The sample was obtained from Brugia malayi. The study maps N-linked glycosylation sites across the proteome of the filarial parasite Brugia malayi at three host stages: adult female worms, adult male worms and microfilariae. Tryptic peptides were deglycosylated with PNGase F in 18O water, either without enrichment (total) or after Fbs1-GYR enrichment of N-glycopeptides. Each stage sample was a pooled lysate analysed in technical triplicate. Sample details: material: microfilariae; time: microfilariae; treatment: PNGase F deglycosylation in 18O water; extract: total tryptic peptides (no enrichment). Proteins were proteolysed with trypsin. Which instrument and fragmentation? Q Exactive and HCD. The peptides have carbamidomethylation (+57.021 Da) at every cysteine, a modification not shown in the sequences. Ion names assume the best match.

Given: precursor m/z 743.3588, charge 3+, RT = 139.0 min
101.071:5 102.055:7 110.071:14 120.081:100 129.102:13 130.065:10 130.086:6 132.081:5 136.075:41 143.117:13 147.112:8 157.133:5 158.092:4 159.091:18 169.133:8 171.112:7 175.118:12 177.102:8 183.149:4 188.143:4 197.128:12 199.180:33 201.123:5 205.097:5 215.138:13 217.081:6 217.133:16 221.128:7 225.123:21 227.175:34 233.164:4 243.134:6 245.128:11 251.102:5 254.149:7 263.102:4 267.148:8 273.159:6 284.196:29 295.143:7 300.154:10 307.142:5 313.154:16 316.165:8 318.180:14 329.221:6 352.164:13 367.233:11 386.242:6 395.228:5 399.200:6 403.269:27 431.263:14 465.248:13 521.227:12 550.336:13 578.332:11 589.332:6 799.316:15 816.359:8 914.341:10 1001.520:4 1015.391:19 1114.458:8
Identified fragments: 175.118 = y1 +R, 521.227 = y3 +CW, 799.316 = y5 +YD, 914.341 = y6 +D, 1015.391 = y7 +T, 1114.458 = y8 +V, 243.134 = b2 +EL, 300.154 = b3 +G, 1001.520 = b10, 158.092 = y1-NH3, 225.123 = b2-H2O, 395.228 = b4-H2O, 102.055 = a1, 215.138 = a2, 284.196 = internal-LGI, 316.165 = internal-PFA, 120.081 = imm F, 136.075 = imm Y, 159.091 = imm W
Rank 1: ELGIPFATTAIVTDYDCWR
Match probability: 99%
Modified residues: only the fixed ones | Formula: C101H150N24O31S | Mass error: -3.3 ppm | Share of listed intensity explained: 43% | Bond coverage: 9 of 18 | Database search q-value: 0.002 | Measured neutral mass: 2227.055 Da | Residues the ladder does not order: E1-L2, I4-A10, Y15-D16, C17-W18